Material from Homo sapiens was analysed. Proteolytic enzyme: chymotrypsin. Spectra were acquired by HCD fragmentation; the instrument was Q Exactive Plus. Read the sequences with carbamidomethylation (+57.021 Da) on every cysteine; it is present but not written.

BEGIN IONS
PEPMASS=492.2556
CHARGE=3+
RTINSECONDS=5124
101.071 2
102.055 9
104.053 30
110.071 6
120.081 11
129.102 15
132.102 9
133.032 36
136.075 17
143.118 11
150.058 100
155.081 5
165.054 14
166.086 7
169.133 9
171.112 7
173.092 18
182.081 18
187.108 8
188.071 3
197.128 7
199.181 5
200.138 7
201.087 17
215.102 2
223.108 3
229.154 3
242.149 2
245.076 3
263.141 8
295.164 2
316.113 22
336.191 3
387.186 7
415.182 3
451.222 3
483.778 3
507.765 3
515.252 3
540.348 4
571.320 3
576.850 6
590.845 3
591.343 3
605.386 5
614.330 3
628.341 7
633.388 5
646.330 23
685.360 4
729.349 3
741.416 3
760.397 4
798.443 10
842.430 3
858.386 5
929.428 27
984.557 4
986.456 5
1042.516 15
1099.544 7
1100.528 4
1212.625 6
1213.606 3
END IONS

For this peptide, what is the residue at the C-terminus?
Methionine, M.

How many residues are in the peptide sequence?
Peptide length = 15 residues.

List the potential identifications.
AEDVGSNKGAIIGLM 0.99

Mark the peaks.
y1 150.058
imm M 104.053
b10 929.428
b3 316.113
a2 173.092
b2 201.087
b11 1042.516
int IG-CO 143.118
imm E 102.055
int DV-CO 187.108
y2 263.141
a4 387.186
int IG 171.112
b13 1212.625
b9 858.386
int ED 245.076
b4 415.182
y12-H2O²⁺ 571.320
int GAI 242.149
int DV 215.102

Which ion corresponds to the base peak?
At m/z 150.058: y1, corresponding to the last residue (M), charge 1+.

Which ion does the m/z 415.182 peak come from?
The signal at m/z 415.182 is annotated b4: the first 4 residues (AEDV), charge 1+.

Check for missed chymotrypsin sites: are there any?
1 missed: after L14.

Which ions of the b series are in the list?
b2, b3, b4, b9, b10, b11 and b13.